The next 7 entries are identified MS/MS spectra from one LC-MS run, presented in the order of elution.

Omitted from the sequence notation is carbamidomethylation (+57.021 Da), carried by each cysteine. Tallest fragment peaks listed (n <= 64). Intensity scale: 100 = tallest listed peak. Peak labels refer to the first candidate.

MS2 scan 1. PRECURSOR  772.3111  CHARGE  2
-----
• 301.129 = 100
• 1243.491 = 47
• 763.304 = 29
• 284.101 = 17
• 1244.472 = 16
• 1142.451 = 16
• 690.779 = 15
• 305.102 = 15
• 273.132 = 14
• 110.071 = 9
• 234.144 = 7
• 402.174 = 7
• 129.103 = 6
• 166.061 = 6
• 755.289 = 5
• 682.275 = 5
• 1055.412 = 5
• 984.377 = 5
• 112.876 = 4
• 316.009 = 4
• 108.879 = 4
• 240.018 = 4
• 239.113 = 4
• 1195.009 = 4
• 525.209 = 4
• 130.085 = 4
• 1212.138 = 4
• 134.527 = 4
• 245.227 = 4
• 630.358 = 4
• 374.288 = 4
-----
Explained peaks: 984.38 [y9]; 1055.41 [y10]; 1142.45 [y11]; 1243.49 [y12]; 690.78 [y13^2+]; 301.13 [b2]; 402.17 [b3]; 129.10 [y1-18]; 130.09 [y1-17]; 273.13 [a2]; 763.30 [precursor-18^2+]; 239.11 [internal-HT]; 110.07 [imm(H)]
Peptide: YHTSASGDEACSMK, 0.90
PTMs: only the fixed ones
Mass error: -0.2 ppm
Intensity explained: 69%

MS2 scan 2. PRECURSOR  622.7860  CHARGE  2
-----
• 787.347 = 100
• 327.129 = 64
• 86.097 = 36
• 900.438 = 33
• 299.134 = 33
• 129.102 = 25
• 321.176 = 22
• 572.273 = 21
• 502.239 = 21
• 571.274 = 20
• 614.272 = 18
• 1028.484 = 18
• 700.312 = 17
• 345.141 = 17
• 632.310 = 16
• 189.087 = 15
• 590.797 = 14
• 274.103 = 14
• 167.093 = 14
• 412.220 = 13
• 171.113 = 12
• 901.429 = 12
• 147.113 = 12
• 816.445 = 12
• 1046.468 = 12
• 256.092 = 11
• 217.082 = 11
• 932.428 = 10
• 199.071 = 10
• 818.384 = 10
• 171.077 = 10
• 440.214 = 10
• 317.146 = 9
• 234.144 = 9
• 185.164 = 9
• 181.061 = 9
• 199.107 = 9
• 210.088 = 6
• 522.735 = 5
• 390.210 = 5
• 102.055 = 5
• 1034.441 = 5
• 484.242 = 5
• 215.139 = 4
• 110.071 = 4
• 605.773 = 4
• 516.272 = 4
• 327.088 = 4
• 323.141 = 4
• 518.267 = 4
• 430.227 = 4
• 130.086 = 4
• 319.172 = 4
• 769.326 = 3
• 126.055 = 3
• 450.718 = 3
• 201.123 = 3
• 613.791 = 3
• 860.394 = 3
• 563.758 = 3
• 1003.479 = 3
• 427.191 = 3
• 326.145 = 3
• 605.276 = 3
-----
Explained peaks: 147.11 [y1]; 234.14 [y2]; 321.18 [y3]; 484.24 [y4]; 571.27 [y5]; 700.31 [y6]; 787.35 [y7]; 900.44 [y8]; 450.72 [y8^2+]; 1028.48 [y10]; 217.08 [b2]; 274.10 [b3]; 345.14 [b4]; 129.10 [y1-18]; 130.09 [y1-17]; 769.33 [y7-18]; 199.07 [b2-18]; 256.09 [b3-18]; 327.13 [b4-18]; 440.21 [b5-18]; 102.06 [a1]; 189.09 [a2]; 317.15 [a4]; 613.79 [precursor-18^2+]; 614.27 [precursor-17^2+]; 201.12 [internal-IS]; 86.10 [imm(L/I)]
Peptide: ESGAISESYSSK, 0.99
PTMs: none
Mass error: +0.5 ppm
Intensity explained: 61%

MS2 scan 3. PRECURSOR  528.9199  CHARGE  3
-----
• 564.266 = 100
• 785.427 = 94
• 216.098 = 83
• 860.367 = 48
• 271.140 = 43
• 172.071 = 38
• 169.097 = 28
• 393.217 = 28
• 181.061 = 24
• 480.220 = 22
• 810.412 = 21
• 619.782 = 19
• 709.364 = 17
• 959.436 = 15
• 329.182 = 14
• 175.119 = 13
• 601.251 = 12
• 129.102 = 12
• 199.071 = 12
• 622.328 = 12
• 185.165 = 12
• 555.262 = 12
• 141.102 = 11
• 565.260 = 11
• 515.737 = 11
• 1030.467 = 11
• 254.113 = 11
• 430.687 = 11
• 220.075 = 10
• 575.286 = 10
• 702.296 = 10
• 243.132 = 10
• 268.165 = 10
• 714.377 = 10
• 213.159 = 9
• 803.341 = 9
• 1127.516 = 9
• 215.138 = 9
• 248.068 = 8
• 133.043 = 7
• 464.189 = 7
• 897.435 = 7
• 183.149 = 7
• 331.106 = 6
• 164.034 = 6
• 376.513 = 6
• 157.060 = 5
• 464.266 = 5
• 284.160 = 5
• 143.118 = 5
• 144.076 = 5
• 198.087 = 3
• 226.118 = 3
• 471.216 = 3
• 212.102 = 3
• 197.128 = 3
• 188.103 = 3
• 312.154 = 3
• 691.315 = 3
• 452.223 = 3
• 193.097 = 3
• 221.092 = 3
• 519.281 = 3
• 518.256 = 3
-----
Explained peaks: 175.12 [y1]; 464.19 [y3]; 601.25 [y4]; 702.30 [y5]; 803.34 [y6]; 860.37 [y7]; 430.69 [y7^2+]; 959.44 [y8]; 480.22 [y8^2+]; 1030.47 [y9]; 515.74 [y9^2+]; 1127.52 [y10]; 564.27 [y10^2+]; 216.10 [b2]; 329.18 [b3]; 471.22 [y8-18^2+]; 555.26 [y10-18^2+]; 619.78 [y11-18^2+]; 198.09 [b2-18]; 199.07 [b2-17]; 312.15 [b3-17]; 188.10 [a2]; 141.10 [internal-PA-28]; 169.10 [internal-PA]; 215.14 [internal-LE-28]; 243.13 [internal-LE]; 268.17 [internal-PAV]; 133.04 [imm(C(cam))]
Peptide: SQLEPAVGTTHCER, 0.99
PTMs: only the fixed ones
Mass error: +1.0 ppm
Intensity explained: 53%

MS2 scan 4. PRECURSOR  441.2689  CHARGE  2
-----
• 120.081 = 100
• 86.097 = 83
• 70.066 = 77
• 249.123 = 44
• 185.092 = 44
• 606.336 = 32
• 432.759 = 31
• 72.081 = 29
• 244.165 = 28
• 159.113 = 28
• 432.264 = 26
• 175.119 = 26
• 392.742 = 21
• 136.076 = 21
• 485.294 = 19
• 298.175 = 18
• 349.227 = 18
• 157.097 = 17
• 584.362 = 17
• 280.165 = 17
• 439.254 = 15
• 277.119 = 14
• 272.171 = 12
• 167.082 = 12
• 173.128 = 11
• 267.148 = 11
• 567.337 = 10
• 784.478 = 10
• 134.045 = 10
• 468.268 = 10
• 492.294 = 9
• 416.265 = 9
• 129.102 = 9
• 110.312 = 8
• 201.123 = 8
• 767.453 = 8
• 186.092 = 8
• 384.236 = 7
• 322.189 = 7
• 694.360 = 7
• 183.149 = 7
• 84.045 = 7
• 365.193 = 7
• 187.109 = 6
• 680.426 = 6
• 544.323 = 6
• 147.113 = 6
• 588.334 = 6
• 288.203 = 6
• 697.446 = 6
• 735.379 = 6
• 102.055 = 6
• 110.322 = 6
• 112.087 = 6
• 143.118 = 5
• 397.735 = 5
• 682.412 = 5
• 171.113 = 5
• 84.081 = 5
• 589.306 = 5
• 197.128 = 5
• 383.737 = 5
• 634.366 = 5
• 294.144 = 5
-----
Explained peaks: 175.12 [y1]; 272.17 [y2]; 157.10 [b2]; 129.10 [a2]; 432.26 [precursor-18^2+]; 432.76 [precursor-17^2+]; 70.07 [imm(P)]; 72.08 [imm(V)]; 86.10 [imm(L/I)]; 112.09 [imm(R-17)]
Peptide: GVPSRLPR, 0.85 / none of these, 0.15
PTMs: none
Mass error: -1.2 ppm
Intensity explained: 31%

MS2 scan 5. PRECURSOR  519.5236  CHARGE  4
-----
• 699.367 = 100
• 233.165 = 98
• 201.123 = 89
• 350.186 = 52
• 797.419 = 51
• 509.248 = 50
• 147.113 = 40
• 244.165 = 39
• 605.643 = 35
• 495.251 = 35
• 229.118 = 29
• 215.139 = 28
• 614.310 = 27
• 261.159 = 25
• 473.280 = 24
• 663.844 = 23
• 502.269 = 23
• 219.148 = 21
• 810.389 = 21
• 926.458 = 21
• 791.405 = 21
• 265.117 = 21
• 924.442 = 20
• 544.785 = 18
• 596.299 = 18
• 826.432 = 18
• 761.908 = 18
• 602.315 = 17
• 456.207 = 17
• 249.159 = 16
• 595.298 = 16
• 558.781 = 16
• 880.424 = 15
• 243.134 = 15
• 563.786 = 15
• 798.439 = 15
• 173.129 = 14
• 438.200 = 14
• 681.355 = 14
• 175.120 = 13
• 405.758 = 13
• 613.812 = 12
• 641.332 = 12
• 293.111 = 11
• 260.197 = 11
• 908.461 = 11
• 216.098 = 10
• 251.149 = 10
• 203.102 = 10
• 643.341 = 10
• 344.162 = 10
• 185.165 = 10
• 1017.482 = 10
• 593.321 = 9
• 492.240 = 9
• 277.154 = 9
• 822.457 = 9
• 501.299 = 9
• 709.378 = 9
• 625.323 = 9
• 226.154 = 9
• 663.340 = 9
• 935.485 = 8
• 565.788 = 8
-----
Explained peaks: 147.11 [y1]; 244.17 [y2]; 602.32 [y6]; 699.37 [y7]; 350.19 [y7^2+]; 798.44 [y8]; 935.49 [y9]; 593.32 [y11^2+]; 761.91 [y14^2+]; 826.43 [y15^2+]; 605.64 [y16^3+]; 643.34 [y17^3+]; 261.16 [b2]; 226.15 [y2-18]; 681.36 [y7-18]; 233.17 [a2]; 456.21 [internal-PEGAT]
Peptide: FLYESHLHLHVPEGATPK, 0.99
PTMs: none
Mass error: +0.8 ppm
Intensity explained: 37%

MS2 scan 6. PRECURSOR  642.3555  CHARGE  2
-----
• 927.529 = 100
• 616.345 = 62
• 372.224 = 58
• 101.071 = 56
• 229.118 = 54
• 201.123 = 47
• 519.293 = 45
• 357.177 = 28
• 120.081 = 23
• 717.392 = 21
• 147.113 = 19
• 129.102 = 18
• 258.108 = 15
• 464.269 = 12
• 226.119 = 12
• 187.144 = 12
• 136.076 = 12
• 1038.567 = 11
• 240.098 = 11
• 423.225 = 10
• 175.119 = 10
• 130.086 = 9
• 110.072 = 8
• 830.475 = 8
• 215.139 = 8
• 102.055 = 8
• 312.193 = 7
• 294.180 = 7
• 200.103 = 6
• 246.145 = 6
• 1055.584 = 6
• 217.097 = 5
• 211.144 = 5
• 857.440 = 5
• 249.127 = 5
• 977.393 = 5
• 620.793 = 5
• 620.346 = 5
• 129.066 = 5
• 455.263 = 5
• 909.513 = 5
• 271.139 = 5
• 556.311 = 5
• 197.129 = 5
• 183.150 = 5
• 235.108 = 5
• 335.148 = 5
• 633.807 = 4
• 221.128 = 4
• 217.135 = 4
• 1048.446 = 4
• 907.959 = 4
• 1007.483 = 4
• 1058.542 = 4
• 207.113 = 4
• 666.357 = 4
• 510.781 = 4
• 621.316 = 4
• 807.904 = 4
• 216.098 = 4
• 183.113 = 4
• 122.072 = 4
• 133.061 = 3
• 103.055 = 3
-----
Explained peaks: 147.11 [y1]; 372.22 [y3]; 519.29 [y4]; 616.35 [y5]; 717.39 [y6]; 830.48 [y7]; 927.53 [y8]; 464.27 [y8^2+]; 1055.58 [y9]; 229.12 [b2]; 357.18 [b3]; 129.10 [y1-18]; 130.09 [y1-17]; 909.51 [y8-18]; 455.26 [y8-18^2+]; 1038.57 [y9-17]; 201.12 [a2]; 183.15 [internal-PL-28]; 187.14 [internal-LT-28]; 197.13 [internal-LT-18]; 211.14 [internal-PL]; 215.14 [internal-LT]; 226.12 [internal-QP]; 240.10 [internal-EQ-18]; 258.11 [internal-EQ]; 294.18 [internal-PLT-18]; 312.19 [internal-PLT]; 556.31 [internal-PLTPF]; 101.07 [imm(Q)]; 102.06 [imm(E)]; 120.08 [imm(F)]
Peptide: VEQPLTPFPQK, 0.99
PTMs: none
Mass error: +3.4 ppm
Intensity explained: 80%

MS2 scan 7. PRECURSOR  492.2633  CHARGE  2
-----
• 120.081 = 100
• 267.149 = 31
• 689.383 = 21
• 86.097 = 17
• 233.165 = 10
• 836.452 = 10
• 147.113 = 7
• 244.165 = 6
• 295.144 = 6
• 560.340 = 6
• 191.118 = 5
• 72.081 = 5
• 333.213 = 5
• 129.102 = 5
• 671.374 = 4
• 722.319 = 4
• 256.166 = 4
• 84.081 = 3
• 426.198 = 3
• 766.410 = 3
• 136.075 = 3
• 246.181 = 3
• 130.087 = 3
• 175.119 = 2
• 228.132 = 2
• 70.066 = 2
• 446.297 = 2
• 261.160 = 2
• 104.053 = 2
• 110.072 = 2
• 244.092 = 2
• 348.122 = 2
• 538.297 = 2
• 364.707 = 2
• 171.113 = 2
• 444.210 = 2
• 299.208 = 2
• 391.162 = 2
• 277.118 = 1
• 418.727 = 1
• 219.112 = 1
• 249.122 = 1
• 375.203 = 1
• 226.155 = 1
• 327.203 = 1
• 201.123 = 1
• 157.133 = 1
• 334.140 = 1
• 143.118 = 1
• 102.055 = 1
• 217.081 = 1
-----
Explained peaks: 147.11 [y1]; 246.18 [y2]; 333.21 [y3]; 446.30 [y4]; 560.34 [y5]; 689.38 [y6]; 836.45 [y7]; 418.73 [y7^2+]; 295.14 [b2]; 129.10 [y1-18]; 130.09 [y1-17]; 671.37 [y6-18]; 267.15 [a2]; 201.12 [internal-LS]; 228.13 [internal-NL]; 244.09 [internal-EN]; 249.12 [internal-FE-28]; 277.12 [internal-FE]; 391.16 [internal-FEN]; 444.21 [internal-ENLS]; 72.08 [imm(V)]; 84.08 [imm(K-17)]; 86.10 [imm(L/I)]; 102.06 [imm(E)]; 120.08 [imm(F)]
Peptide: FFENLSVK, 0.99
PTMs: none
Mass error: -0.3 ppm
Intensity explained: 78%

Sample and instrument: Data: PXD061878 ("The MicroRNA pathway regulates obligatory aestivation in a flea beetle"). The specimen is from Psylliodes chrysocephalus. Recorded for this sample: material: whole body, adult females (pool of 4). The protease used was trypsin. Instrument: Q Exactive; fragmentation: HCD.